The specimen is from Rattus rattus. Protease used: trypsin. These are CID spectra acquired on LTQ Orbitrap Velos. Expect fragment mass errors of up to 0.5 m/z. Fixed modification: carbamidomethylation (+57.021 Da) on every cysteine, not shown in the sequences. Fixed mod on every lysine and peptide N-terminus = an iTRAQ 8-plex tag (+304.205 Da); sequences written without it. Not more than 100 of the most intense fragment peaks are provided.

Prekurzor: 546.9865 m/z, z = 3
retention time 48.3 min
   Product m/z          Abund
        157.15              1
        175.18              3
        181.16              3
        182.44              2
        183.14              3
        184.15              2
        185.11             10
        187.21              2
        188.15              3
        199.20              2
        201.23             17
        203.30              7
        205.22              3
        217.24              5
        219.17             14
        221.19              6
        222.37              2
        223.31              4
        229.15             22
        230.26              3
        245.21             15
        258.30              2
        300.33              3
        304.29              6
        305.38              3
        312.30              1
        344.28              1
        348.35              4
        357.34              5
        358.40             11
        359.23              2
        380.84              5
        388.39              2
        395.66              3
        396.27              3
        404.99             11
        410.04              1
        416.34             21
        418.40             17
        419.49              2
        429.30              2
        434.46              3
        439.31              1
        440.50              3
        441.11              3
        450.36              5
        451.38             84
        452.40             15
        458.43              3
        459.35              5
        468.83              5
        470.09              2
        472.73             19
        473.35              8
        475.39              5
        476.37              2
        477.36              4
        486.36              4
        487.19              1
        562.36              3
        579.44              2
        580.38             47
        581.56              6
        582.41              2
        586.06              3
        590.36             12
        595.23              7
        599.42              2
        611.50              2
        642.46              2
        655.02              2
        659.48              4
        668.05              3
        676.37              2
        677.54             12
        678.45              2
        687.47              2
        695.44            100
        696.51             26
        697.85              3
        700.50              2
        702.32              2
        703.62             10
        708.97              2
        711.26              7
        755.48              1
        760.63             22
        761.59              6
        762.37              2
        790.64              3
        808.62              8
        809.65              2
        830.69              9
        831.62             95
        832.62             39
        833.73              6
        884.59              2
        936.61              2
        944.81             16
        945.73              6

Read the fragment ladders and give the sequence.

With a charge of 3+, the precursor at m/z 546.9865 amounts to 1637.938 Da as a neutral molecule.

y ladder, read from the C-terminal end, beginning with water plus a proton (19.018):
y1 451.38: +432.36 = K(+304.21)
y2 580.38: +129.00 = E
y3 695.44: +115.06 = D
y4 808.62: +113.18 = L/I
MH+ exceeds the last y ion by 830.32, corresponding to a stretch of undetermined residues

Beginning at a proton (1.007), read the b ions from the N-terminus:
b1 418.40: +417.39 = L/I with the terminal +304.21
b2 475.39: +56.99 = G
b3 590.36: +114.97 = D
b4 703.62: +113.26 = L/I
b5 760.63: +57.01 = G
b6 831.62: +70.99 = A
b7 944.81: +113.19 = L/I
What is left from the last b ion to MH+ less water: 676.12 = a stretch of undetermined residues

The spectrum is assigned to LGDLGAIDEK, calculated mass 1637.945 Da. The mass differences alone cannot distinguish L from I.

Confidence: very high, 99%
Annotated peaks:
451.38  y1 +K
580.38  y2 +E
695.44  y3 +D
808.62  y4 +I
404.99  y4++
440.50  y5++ +A
468.83  y6++ +G
418.40  b1 +L
475.39  b2 +G
590.36  b3 +D
703.62  b4 +L
760.63  b5 +G
831.62  b6 +A
416.34  b6++
944.81  b7 +I
472.73  b7++
677.54  y3-H2O
419.49  b1 isotope
452.40  y1 isotope
476.37  b2 isotope
581.56  y2 isotope
696.51  y3 isotope
761.59  b5 isotope
809.65  y4 isotope
832.62  b6 isotope
945.73  b7 isotope